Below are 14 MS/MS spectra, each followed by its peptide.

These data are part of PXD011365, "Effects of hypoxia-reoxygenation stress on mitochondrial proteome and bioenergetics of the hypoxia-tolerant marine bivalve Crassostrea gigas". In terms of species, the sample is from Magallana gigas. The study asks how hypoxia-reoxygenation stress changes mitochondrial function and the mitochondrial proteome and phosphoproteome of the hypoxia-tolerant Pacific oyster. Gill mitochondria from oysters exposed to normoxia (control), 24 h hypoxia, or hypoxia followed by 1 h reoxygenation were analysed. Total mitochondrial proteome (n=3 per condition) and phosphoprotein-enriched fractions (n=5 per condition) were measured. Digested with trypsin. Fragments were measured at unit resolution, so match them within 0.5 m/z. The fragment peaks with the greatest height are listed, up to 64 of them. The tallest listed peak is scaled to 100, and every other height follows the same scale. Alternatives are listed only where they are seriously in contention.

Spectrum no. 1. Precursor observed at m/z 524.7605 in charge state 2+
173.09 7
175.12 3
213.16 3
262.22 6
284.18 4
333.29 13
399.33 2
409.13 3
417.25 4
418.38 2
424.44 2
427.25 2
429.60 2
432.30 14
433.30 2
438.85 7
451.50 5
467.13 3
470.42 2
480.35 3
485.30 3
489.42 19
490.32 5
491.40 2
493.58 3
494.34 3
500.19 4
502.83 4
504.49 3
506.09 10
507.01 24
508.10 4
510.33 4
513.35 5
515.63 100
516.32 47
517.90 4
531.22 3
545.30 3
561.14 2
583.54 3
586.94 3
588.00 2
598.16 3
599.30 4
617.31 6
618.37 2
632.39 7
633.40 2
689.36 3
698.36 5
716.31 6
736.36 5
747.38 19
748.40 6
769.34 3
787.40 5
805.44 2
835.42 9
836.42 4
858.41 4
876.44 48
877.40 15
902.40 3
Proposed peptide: ATEDTVVADK
Estimated confidence: confident
Other candidates: none
Calculated monoisotopic mass: 1047.5084 Da
Ion assignments: b2 = 173.09 | y2 = 262.22 | b3-H2O = 284.18 | y3 = 333.29 | b4 = 417.25 | y4 = 432.30 | y4 13C = 433.30 | y9++ = 489.42 | b5-H2O = 500.19 | y5-H2O = 513.35 | parent-H2O++ = 515.63 | b6-H2O = 599.30 | b6 = 617.31 | b6 13C = 618.37 | y6 = 632.39 | y6 13C = 633.40 | b7-H2O = 698.36 | b7 = 716.31 | y7 = 747.38 | y7 13C = 748.40 | b8-H2O = 769.34 | b8 = 787.40 | y8-H2O = 858.41 | y8 = 876.44 | y8 13C = 877.40 | b9 = 902.40

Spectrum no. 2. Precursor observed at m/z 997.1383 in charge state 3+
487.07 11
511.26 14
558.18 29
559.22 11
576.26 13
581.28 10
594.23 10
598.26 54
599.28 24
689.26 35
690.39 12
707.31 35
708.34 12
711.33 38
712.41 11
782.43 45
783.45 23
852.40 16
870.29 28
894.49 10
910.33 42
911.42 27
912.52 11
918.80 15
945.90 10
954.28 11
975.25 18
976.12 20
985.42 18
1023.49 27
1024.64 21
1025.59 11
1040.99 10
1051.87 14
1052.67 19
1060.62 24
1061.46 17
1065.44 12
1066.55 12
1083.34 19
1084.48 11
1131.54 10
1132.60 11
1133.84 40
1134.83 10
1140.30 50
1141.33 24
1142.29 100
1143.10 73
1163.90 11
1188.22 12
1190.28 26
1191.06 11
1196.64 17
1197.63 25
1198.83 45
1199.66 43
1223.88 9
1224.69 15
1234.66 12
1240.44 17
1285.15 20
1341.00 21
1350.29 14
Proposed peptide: EYETAIYNVDEFYESLIQAISNSYK
Estimated confidence: confident
Other candidates: none
Calculated monoisotopic mass: 2988.3917 Da
Ion assignments: y4 = 511.26 | b5 = 594.23 | y5 = 598.26 | y5 13C = 599.28 | b6-H2O = 689.26 | b6-H2O 13C = 690.39 | b6 = 707.31 | b6 13C = 708.34 | y6 = 711.33 | y6 13C = 712.41 | y7 = 782.43 | y7 13C = 783.45 | b7-H2O = 852.40 | b7 = 870.29 | y8 = 910.33 | y8 13C = 911.42 | y16++ = 954.28 | y9 = 1023.49 | y9 13C = 1024.64 | y18++ = 1060.62 | b9-H2O = 1065.44 | b19++ = 1140.30 | y19++ = 1142.29 | b20++ = 1196.64 | y20++ = 1198.83

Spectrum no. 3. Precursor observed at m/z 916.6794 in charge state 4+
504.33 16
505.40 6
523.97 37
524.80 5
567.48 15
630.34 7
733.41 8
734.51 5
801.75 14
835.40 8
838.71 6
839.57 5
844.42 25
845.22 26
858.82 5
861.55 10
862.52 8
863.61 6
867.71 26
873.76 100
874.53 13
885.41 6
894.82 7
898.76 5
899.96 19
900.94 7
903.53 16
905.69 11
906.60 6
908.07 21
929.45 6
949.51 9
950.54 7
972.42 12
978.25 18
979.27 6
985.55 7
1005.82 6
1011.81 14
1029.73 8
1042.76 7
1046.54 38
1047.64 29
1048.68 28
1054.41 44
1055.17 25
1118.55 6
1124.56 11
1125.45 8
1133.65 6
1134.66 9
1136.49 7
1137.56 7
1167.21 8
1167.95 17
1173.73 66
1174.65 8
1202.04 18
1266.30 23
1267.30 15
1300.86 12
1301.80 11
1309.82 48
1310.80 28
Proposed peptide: TPELEGPPRQENQHQEVSSEEESPSETQPLFK
Estimated confidence: fairly confident
Other candidates: none
Calculated monoisotopic mass: 3662.6972 Da
Ion assignments: y4 = 504.33 | y4 13C = 505.40 | y9++ = 523.97 | y10++ = 567.48 | y6 = 733.41 | y7-H2O or b22+++ = 844.42 | b23+++ = 873.76 | y8 = 949.51 | y8 13C = 950.54 | b17++ = 985.55 | y9 = 1046.54 | y9 13C = 1047.64 | b28+++ = 1054.41 | y10 = 1133.65 | b21++ = 1202.04 | b22++ = 1266.30 | b23++ = 1309.82

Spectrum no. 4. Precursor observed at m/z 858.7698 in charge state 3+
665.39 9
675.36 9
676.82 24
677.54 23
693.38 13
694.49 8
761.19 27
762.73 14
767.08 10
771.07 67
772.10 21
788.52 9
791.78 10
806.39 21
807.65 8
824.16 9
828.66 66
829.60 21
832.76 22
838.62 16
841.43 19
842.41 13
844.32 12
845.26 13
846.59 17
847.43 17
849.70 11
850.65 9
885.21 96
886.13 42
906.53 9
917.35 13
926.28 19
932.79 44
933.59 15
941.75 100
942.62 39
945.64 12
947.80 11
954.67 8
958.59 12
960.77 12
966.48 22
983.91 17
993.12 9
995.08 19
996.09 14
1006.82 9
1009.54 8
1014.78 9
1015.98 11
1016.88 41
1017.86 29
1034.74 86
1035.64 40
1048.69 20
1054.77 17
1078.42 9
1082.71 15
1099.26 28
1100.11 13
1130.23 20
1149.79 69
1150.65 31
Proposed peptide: YLTEWIIDGMPSIDLSSHDILR
Estimated confidence: fairly confident
Other candidates: none
Calculated monoisotopic mass: 2573.2836 Da
Ion assignments: b5-H2O = 675.36 | y12++ = 676.82 | b5 = 693.38 | y14++ = 771.07 | b6 = 806.39 | y15++ = 828.66 | y16++ = 885.21 | y17++ = 941.75 | y18++ = 1034.74 | y19++ = 1099.26 | y20++ = 1149.79

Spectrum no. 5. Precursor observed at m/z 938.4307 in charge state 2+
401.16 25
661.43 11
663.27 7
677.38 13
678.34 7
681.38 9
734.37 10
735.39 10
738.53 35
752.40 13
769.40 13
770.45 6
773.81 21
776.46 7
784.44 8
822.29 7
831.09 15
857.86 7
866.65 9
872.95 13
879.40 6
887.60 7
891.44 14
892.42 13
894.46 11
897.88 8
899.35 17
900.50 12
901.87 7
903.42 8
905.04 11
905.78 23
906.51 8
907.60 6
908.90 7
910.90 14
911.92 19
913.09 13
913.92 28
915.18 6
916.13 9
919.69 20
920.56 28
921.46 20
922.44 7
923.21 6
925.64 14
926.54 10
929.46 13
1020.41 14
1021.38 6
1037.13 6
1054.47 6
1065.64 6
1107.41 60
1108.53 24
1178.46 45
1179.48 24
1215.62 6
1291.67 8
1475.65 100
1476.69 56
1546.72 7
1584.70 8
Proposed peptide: NTNAPSLASEDDSEAVQK
Estimated confidence: confident
Other candidates: none
Calculated monoisotopic mass: 1874.8494 Da
Ion assignments: b4 = 401.16 | y6 = 661.43 | b7-NH3 = 681.38 | y14++ = 738.53 | b8-NH3 = 752.40 | b8 = 769.40 | b8 13C = 770.45 | y15++ = 773.81 | y7 = 776.46 | y16++ = 831.09 | y8 = 891.44 | parent-H2O++ = 929.46 | y9 = 1020.41 | y9 13C = 1021.38 | y10 = 1107.41 | y10 13C = 1108.53 | y11 = 1178.46 | y11 13C = 1179.48 | b12 = 1215.62 | y12 = 1291.67 | y14 = 1475.65 | y14 13C = 1476.69 | y15 = 1546.72 | b16-NH3 = 1584.70

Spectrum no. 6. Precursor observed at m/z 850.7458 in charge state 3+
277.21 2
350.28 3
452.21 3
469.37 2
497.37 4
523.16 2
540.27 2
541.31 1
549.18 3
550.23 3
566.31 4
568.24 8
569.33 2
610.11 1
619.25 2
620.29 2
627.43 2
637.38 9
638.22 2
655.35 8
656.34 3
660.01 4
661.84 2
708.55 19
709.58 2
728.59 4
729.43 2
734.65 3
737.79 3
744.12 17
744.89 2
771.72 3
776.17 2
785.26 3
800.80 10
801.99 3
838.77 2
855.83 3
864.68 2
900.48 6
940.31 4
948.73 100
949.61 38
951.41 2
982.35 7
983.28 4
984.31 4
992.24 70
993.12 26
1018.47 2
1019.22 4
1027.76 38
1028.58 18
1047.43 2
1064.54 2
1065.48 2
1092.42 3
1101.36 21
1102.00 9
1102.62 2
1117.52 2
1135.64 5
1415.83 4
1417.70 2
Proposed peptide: YGEFASPAQLAPHAQPSSSVNTYK
Estimated confidence: fairly confident
Other candidates: none
Calculated monoisotopic mass: 2549.2187 Da
Ion assignments: b3 = 350.28 | b4 = 497.37 | b5 = 568.24 | b5 13C = 569.33 | b6-H2O = 637.38 | b6-H2O 13C = 638.22 | b6 = 655.35 | b6 13C = 656.34 | y12++ = 660.01 | y13++ = 708.55 | y14++ = 744.12 | b15++ = 785.26 | y15++ = 800.80 | y16++ = 864.68 | y18++ = 948.73 | y19++ = 992.24 | y20++ = 1027.76 | b10 = 1064.54 | y21++ = 1101.36 | b11 = 1135.64 | y13 = 1415.83

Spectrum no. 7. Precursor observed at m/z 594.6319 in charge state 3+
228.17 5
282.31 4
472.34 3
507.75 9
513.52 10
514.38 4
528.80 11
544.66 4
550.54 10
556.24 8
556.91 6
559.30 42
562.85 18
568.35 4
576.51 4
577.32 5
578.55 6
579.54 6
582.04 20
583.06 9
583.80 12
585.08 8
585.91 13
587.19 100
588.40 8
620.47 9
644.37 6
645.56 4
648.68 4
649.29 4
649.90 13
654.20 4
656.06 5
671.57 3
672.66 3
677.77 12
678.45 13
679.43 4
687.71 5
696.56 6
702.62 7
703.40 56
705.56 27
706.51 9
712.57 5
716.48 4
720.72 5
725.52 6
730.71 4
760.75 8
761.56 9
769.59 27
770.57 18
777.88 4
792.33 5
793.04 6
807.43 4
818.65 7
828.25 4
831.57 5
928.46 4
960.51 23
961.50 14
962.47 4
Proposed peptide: DEQGLREFEDFLRK
Estimated confidence: fairly confident
Other candidates: none
Calculated monoisotopic mass: 1780.8744 Da
Ion assignments: y12+++ = 513.52 | y9++ = 620.47 | y5 = 678.45 | y5 13C = 679.43 | y11++ = 705.56 | y12++ = 769.59 | y6 = 807.43 | b7 = 828.25

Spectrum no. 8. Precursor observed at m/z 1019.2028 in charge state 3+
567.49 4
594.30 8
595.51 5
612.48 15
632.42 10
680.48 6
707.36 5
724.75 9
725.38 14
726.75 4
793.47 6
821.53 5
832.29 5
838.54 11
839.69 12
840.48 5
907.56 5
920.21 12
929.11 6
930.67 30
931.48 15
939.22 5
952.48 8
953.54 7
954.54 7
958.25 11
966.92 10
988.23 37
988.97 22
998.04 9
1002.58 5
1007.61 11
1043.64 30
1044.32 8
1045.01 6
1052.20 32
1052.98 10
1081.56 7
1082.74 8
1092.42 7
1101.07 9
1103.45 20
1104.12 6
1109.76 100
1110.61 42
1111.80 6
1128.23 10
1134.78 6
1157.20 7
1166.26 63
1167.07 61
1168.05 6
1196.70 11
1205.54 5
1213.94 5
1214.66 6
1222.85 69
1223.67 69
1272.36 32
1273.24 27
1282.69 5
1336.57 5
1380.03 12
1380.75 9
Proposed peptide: AILSQVLLDQDPTDVALNQDEFNQLKK
Estimated confidence: fairly confident
Other candidates: none
Calculated monoisotopic mass: 3054.5873 Da
Ion assignments: b6-H2O = 594.30 | b6 = 612.48 | y10++ = 632.42 | b7-H2O = 707.36 | b7 = 725.38 | b8-NH3 = 821.53 | b8 = 838.54 | y24+++ = 920.21 | y16++ = 930.67 | y17++ = 988.23 | y18++ = 1052.20 | b10 = 1081.56 | y19++ = 1109.76 | y20++ = 1166.26 | b11 = 1196.70 | y21++ = 1222.85 | y22++ = 1272.36 | y24++ = 1380.03

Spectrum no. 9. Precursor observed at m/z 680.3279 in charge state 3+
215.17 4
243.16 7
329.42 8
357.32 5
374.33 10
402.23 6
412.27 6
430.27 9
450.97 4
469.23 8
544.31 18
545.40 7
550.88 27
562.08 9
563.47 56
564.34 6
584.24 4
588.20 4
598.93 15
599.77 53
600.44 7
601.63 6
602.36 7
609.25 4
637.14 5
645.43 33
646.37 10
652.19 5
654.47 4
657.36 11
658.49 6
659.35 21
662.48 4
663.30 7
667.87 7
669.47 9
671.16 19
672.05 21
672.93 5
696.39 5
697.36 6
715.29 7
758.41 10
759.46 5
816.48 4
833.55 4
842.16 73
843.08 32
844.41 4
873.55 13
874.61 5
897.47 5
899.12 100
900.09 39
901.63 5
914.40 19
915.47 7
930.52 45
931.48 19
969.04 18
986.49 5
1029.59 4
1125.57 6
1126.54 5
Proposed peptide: LENPNQFAPQGADPHEFK
Estimated confidence: fairly confident
Other candidates: none
Calculated monoisotopic mass: 2037.9545 Da
Ion assignments: y5++ = 329.42 | b5-NH3 = 550.88 | y10++ = 563.47 | y11++ or b11++ = 598.93 | y16+++ = 599.77 | y5 = 657.36 | y5 13C = 658.49 | y12++ = 672.05 | y15++ = 842.16 | b16++ = 873.55 | y16++ = 899.12 | b8 = 914.40 | b8 13C = 915.47

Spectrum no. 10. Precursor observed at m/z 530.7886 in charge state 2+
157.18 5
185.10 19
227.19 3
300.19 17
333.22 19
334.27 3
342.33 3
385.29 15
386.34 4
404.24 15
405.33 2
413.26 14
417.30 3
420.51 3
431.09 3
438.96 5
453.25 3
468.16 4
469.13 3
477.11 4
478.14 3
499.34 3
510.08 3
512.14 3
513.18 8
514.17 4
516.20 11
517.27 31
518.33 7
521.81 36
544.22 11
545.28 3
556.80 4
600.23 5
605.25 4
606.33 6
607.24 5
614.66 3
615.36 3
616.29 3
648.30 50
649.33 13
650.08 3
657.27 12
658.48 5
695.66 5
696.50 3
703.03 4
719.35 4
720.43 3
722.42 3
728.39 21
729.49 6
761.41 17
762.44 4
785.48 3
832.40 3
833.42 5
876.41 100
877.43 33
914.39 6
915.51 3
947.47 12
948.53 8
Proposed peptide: LADLMLAGEK
Estimated confidence: confident
Other candidates: none
Calculated monoisotopic mass: 1059.5634 Da
Ion assignments: a2 = 157.18 | b2 = 185.10 | b3 = 300.19 | y3 = 333.22 | a4 = 385.29 | y4 = 404.24 | y4 13C = 405.33 | b4 = 413.26 | y5-H2O = 499.34 | y5 = 517.27 | y5 13C = 518.33 | parent-H2O++ = 521.81 | b5 = 544.22 | b5 13C = 545.28 | y6 = 648.30 | y6 13C = 649.33 | b6 = 657.27 | b7 = 728.39 | b7 13C = 729.49 | y7 = 761.41 | y7 13C = 762.44 | b8 = 785.48 | y8 = 876.41 | y8 13C = 877.43 | b9 = 914.39 | b9 13C = 915.51 | y9 = 947.47 | y9 13C = 948.53

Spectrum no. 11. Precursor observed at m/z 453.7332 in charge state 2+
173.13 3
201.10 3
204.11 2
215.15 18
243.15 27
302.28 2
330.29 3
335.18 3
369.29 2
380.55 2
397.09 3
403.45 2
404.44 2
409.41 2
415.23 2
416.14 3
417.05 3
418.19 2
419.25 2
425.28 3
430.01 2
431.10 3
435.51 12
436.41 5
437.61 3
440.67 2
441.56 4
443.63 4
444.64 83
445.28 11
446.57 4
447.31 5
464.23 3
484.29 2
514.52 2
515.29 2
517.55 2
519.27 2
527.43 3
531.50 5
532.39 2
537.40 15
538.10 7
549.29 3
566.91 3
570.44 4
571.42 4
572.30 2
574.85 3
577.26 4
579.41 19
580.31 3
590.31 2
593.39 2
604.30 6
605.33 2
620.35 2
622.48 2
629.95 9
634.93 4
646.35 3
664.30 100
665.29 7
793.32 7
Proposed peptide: LESLEMGK
Estimated confidence: confident
Other candidates: none
Calculated monoisotopic mass: 905.4528 Da
Ion assignments: y2 = 204.11 | a2 = 215.15 | b2 = 243.15 | b3 = 330.29 | y3 = 335.18 | a4 = 415.23 | b4-H2O = 425.28 | parent-H2O++ = 444.64 | y4 = 464.23 | b5 = 572.30 | y5 = 577.26 | y6-H2O = 646.35 | y6 = 664.30 | y6 13C = 665.29 | y7 = 793.32

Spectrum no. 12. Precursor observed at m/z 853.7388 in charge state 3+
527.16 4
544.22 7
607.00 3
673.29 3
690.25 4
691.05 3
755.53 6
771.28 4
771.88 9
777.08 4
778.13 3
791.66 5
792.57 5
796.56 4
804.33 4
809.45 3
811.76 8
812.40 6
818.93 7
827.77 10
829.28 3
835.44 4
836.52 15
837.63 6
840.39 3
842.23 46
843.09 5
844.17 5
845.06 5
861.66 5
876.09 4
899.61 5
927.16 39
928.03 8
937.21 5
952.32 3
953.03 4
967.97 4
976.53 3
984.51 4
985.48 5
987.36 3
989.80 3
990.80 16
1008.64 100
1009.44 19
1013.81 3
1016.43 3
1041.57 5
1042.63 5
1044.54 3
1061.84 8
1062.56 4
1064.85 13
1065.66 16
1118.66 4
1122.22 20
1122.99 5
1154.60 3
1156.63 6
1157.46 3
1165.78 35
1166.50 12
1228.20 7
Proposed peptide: DNSNLYMVLEFVTGGEMFSHLR
Estimated confidence: fairly confident
Other candidates: none
Calculated monoisotopic mass: 2558.1934 Da
Ion assignments: b5 = 544.22 | y14++ or b15-H2O++ = 811.76 | y16++ = 927.16 | y8 = 976.53 | y17++ = 1008.64 | y18++ = 1064.85 | y19++ = 1122.22 | y20++ = 1165.78

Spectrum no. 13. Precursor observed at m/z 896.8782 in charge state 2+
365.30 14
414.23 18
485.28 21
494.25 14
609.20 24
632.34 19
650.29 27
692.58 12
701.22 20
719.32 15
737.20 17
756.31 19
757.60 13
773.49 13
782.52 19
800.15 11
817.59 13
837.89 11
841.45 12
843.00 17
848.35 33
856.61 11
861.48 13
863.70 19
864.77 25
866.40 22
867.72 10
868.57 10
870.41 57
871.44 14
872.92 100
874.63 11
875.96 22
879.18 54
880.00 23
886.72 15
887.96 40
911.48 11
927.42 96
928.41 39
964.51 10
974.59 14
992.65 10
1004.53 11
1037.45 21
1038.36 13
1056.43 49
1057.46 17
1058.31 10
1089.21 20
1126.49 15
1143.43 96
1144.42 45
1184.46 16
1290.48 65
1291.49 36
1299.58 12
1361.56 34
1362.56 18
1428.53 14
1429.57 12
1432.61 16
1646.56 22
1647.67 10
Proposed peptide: SAAMAAFSEGNFDEAM[Oxidation]K
Estimated confidence: confident
Other candidates: none
Calculated monoisotopic mass: 1791.7444 Da
Ion assignments: y3 = 365.30 | b5-H2O = 414.23 | b6-H2O = 485.28 | y4 = 494.25 | y5 = 609.20 | b7-H2O = 632.34 | b7 = 650.29 | b8-H2O = 719.32 | b8 = 737.20 | y6 = 756.31 | y14-H2O++ = 773.49 | y14++ = 782.52 | b9-H2O = 848.35 | b9 = 866.40 | y7 = 870.41 | y7 13C = 871.44 | parent-H2O++ = 887.96 | y8 = 927.42 | y8 13C = 928.41 | b11 = 1037.45 | b11 13C = 1038.36 | y9 = 1056.43 | y9 13C = 1057.46 | y10 = 1143.43 | y10 13C = 1144.42 | b12 = 1184.46 | y11 = 1290.48 | y11 13C = 1291.49 | b13 = 1299.58 | y12 = 1361.56 | y12 13C = 1362.56 | b14 = 1428.53 | b14 13C = 1429.57 | y13 = 1432.61 | b16 = 1646.56 | b16 13C = 1647.67

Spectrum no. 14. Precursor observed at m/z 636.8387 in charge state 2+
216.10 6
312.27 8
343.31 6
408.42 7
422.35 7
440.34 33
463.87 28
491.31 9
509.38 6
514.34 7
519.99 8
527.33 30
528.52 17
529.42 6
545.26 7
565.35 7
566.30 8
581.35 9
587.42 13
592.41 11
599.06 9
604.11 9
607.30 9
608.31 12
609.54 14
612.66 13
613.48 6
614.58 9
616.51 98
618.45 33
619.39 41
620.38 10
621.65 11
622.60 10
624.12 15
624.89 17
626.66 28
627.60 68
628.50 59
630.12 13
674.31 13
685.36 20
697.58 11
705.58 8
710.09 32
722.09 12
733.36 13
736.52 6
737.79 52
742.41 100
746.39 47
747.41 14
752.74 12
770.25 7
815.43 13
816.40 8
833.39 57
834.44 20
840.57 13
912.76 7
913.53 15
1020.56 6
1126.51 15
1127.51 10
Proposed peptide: RFQANESPPVK
Estimated confidence: confident
Other candidates: none
Calculated monoisotopic mass: 1271.6622 Da
Ion assignments: y3 = 343.31 | y4-H2O = 422.35 | y4 = 440.34 | y5-H2O = 509.38 | b9++ = 514.34 | y5 = 527.33 | parent-H2O++ = 627.60 | b6 = 746.39 | b6 13C = 747.41 | b7-H2O = 815.43 | b7 = 833.39 | b7 13C = 834.44 | b10 = 1126.51 | b10 13C = 1127.51